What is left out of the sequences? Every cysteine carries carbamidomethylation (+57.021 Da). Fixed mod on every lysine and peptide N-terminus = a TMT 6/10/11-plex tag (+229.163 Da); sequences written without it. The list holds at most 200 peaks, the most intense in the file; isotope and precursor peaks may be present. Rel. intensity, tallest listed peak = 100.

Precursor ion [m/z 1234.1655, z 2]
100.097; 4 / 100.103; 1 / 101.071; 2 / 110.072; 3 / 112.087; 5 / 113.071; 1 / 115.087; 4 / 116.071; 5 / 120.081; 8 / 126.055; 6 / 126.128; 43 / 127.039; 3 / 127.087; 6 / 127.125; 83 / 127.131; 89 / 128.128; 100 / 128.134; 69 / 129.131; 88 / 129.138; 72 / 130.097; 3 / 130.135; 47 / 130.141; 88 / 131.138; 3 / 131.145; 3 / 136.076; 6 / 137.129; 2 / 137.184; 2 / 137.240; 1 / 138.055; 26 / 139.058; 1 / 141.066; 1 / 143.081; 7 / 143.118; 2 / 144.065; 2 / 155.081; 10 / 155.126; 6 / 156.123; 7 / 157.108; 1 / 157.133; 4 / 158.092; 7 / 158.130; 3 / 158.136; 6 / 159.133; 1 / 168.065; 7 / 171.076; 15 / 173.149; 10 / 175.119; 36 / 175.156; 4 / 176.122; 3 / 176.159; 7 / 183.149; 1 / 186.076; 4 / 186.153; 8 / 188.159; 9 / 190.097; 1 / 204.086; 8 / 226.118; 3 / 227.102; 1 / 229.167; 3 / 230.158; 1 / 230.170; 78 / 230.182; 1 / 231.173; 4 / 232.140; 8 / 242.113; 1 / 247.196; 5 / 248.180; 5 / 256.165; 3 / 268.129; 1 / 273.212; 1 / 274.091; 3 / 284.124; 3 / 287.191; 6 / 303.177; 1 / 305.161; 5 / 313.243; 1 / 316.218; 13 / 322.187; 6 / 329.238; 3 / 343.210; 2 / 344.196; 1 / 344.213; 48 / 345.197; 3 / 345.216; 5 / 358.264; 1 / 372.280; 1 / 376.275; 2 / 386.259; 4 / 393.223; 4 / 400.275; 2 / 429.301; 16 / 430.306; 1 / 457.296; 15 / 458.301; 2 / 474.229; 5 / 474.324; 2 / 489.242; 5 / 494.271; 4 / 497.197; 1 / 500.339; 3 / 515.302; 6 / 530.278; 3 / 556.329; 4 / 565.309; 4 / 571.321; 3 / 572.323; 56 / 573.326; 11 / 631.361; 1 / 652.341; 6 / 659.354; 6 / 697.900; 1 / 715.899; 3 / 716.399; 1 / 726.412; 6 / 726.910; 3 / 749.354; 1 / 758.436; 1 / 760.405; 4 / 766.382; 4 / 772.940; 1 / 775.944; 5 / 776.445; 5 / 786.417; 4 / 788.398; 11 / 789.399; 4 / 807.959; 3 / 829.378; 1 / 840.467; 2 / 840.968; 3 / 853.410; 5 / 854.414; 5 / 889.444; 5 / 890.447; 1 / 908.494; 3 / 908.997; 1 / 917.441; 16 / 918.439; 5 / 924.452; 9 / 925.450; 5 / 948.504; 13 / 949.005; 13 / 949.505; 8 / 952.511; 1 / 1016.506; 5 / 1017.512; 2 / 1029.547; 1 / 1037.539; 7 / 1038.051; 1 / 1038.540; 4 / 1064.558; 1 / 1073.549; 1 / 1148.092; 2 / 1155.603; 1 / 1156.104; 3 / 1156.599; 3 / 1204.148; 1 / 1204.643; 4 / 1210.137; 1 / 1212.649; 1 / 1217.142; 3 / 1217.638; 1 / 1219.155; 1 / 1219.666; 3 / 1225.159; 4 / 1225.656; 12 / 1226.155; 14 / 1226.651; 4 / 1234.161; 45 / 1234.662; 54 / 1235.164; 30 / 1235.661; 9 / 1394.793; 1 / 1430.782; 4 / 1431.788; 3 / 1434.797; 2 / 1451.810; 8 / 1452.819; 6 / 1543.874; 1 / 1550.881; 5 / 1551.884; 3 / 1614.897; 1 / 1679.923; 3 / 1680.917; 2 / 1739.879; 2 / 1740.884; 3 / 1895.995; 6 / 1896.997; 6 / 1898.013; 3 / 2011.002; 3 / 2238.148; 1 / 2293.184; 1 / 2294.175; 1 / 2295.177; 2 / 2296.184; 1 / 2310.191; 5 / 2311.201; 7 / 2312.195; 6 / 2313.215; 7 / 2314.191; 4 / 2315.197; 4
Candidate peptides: {"NIDSEEVGKIASNSATAFR": "confident, 99%"}
Share of listed intensity explained: 79% | Bond coverage: 18 of 18 | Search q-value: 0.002 | Protein match: Collagen alpha-3(VI) chain (COL6A3, P12111) | Protein positions: 1780-1798 | Order taken from the database: none
Peaks accounted for: {"112.087": "R-NH3 immonium", "120.081": "F immonium", "126.128": "tag reporter", "127.125": "tag reporter", "127.131": "tag reporter", "128.128": "tag reporter", "128.134": "tag reporter", "129.131": "tag reporter", "129.138": "tag reporter", "130.135": "tag reporter", "130.141": "tag reporter", "131.138": "tag reporter", "131.145": "tag reporter", "157.108": "y1-H2O", "158.092": "y1-NH3", "175.119": "y1", "176.122": "y1 M+1", "230.170": "whole tag", "231.173": "whole tag M+1", "305.161": "y2-NH3", "316.218": "a1", "322.187": "y2", "344.213": "b1", "345.216": "b1 M+1", "393.223": "y3", "429.301": "a2", "430.306": "a2 M+1", "457.296": "b2", "458.301": "b2 M+1", "494.271": "y4", "565.309": "y5", "572.323": "b3", "573.326": "b3 M+1", "631.361": "a4", "652.341": "y6", "659.354": "b4", "697.900": "y11^2+", "715.899": "b9^2+", "716.399": "b9^2+ M+1", "726.412": "y12^2+", "726.910": "y12^2+ M+1", "749.354": "y7-NH3", "760.405": "a5", "766.382": "y7", "775.944": "y13^2+", "776.445": "y13^2+ M+1", "788.398": "b5", "789.399": "b5 M+1", "807.959": "b11^2+", "840.467": "y14^2+", "840.968": "y14^2+ M+1", "853.410": "y8", "854.414": "y8 M+1", "889.444": "a6", "890.447": "a6 M+1", "908.494": "b13^2+", "908.997": "b13^2+ M+1", "917.441": "b6", "918.439": "b6 M+1", "924.452": "y9", "925.450": "y9 M+1", "948.504": "y16^2+", "949.005": "y16^2+ M+1", "949.505": "y16^2+ M+2", "1016.506": "b7", "1017.512": "b7 M+1", "1029.547": "b16-NH3^2+", "1037.539": "y10", "1038.540": "y10 M+1", "1064.558": "b17-H2O^2+", "1225.159": "precursor-H2O^2+", "1225.656": "precursor-NH3^2+", "1226.155": "precursor-NH3^2+ M+1", "1226.651": "precursor-NH3^2+ M+2", "1234.161": "precursor^2+", "1234.662": "precursor^2+ M+1", "1235.164": "precursor^2+ M+2", "1235.661": "precursor^2+ M+3", "1394.793": "y11", "1430.782": "b9", "1431.788": "b9 M+1", "1434.797": "y12-NH3", "1451.810": "y12", "1452.819": "y12 M+1", "1543.874": "b10", "1550.881": "y13", "1551.884": "y13 M+1", "1614.897": "b11", "1679.923": "y14", "1680.917": "y14 M+1", "1895.995": "y16", "1896.997": "y16 M+1", "1898.013": "y16 M+2", "2293.184": "b18", "2294.175": "b18 M+1", "2295.177": "b18 M+2", "2296.184": "b18 M+3"}

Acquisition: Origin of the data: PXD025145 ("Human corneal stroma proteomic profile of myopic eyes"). Source species: Homo sapiens. Cross-sectional case-control study comparing the corneal stroma proteome of eyes with low versus high myopia, using lenticules removed during small incision lenticule extraction surgery. Nine eyes per group were pooled into three mixtures per group, labelled with TMT and analysed together in one multiplex split into fractions; key proteins were validated by PRM. Experimental condition: run type: fraction series; material: corneal stroma tissue (surgical lenticule); clinical group: myopia; tmt channels: low myopia (3 pools) and high myopia (3 pools); fraction: fraction 8. Protein digestion was performed with trypsin. Precursors were fragmented using HCD; instrument: Q Exactive.